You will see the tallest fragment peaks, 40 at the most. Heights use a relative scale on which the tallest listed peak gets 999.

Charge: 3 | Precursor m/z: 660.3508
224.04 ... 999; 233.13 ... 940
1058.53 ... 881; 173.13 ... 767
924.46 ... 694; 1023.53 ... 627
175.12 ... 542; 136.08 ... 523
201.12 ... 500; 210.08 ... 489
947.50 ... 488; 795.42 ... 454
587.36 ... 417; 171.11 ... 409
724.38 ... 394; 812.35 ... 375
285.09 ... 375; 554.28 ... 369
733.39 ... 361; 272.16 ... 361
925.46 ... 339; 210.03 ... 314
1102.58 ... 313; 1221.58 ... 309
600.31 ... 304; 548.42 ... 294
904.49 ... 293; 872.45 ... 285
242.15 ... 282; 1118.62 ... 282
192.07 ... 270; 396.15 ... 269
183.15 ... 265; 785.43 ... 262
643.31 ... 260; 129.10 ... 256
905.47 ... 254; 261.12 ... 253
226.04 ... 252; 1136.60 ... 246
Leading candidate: ESGGTGLGLAIVEAAVNQHR
ID confidence: very likely
Alternative assignments: none close
Modifications: none
Theoretical neutral mass: 1978.0232 Da
Precursor error: +3.7 ppm
Cleavages seen: 7 of 19
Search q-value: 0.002
Observed mass: 1978.031 Da
Peak labels: 924.46 y8; 1023.53 y9; 175.12 y1; 795.42 y7; 724.38 y6; 554.28 y4; 242.15 internal-GLA; 1118.62 y10-H2O; 1136.60 y10

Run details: Protease used: trypsin. Source instrument: Q Exactive HF.